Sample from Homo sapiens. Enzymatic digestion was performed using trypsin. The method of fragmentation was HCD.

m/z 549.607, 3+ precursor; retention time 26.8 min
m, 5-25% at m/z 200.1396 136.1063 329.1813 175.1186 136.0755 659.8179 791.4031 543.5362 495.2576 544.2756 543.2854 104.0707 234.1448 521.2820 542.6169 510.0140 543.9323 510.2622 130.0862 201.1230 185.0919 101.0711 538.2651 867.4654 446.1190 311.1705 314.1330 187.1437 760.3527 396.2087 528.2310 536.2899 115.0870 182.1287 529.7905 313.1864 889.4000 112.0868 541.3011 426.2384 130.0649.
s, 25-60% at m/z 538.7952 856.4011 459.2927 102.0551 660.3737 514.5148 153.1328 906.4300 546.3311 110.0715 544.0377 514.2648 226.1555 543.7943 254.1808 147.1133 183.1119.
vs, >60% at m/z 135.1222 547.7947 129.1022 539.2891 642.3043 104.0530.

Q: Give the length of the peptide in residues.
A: The peptide is 15 residues long.

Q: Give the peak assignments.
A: 147.11 -> y1 +K | 234.14 -> y2 +S | 459.29 -> y4 +PK | 546.33 -> y5 +S | 660.37 -> y6 +N | 791.40 -> y7 +M | 396.21 -> y7 2+ | 906.43 -> y8 +D | 659.82 -> y12 2+ | 200.14 -> b2 +KA | 329.18 -> b3 +E | 426.24 -> b4 +P | 642.30 -> b6 +SE | 856.40 -> b8 +VD | 129.10 -> y1-H2O | 130.09 -> y1-NH3 | 889.40 -> y8-NH3 | 182.13 -> b2-H2O | 183.11 -> b2-NH3 | 311.17 -> b3-H2O | 495.26 -> b5-H2O | 543.93 -> prec-NH3 3+ | 313.19 -> internal SPK | 314.13 -> internal EPS | 528.23 -> internal PSEVD | 102.06 -> Imm-E | 104.05 -> Imm-M

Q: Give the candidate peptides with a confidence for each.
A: KAEPSEVDMNSPKSK
Assignment confidence: 0.99
Next best: nothing close

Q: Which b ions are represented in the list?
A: b2, b3, b4, b6 and b8.

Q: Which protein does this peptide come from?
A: Nucleolar RNA helicase 2 (DDX21, Q9NR30), residues 61 to 75.